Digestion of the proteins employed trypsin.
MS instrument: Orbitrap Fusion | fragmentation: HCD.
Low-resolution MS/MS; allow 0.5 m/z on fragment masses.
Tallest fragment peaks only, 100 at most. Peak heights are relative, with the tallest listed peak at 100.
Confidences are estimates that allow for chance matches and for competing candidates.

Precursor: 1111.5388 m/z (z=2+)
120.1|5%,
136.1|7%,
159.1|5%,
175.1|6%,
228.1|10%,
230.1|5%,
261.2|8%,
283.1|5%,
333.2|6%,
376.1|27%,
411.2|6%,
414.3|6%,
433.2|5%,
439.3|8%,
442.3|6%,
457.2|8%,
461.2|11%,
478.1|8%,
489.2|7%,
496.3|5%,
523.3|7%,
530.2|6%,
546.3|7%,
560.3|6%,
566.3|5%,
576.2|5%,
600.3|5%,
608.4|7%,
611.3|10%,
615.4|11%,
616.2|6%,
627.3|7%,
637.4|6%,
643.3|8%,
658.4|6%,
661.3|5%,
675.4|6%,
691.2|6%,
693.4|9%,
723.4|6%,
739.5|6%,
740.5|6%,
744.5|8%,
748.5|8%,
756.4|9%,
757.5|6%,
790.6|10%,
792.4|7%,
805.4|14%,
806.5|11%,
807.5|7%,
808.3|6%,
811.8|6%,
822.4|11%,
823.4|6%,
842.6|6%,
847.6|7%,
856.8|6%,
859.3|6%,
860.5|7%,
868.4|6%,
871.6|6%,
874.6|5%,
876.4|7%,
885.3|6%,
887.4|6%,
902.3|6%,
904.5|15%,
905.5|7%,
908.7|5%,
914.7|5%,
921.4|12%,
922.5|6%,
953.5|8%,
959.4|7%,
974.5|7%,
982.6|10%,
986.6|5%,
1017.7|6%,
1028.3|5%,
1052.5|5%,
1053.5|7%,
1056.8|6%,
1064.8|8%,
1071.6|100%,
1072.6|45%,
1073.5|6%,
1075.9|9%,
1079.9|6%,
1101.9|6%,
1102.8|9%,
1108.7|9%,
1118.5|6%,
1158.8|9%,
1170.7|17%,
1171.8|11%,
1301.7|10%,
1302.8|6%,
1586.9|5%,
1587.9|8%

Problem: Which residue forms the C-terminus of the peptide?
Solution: Arginine [R].

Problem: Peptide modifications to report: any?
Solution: Negative.

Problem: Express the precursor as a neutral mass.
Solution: The calculation (m/z − 1.00728) × 2 returns 2221.063 Da.

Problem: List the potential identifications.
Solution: MEDLFGEVMVPTEEVVEIR
Chance of being right: 99%
Alternative assignments: none close

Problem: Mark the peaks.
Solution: y9 (1071.6) | y9 isotope (1072.6) | b3 (376.1) | y10 (1170.7) | b8 (921.4) | y10 isotope (1171.8) | y5 (615.4) | b7 (822.4) | a4 (461.2) | y11 (1301.7) | y13-H2O^2 (756.4) | precursor-H2O^2 (1102.8) | b6 (693.4) | b2 (261.2) | y6 (744.5) | y9-H2O (1053.5) | y8 (974.5) | a5 (608.4) | b4 (489.2) | b6-H2O (675.4) | y1 (175.1) | b8 isotope (922.5) | b7 isotope (823.4) | y11 isotope (1302.8) | y5 isotope (616.2) | y14 (1586.9) | b9 (1052.5) | imm F (120.1)

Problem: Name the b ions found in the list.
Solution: b2, b3, b4, b6, b7, b8 and b9.

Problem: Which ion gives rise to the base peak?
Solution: The ion y9 accounts for m/z 1071.6: the last 9 residues (PTEEVVEIR), charge 1+.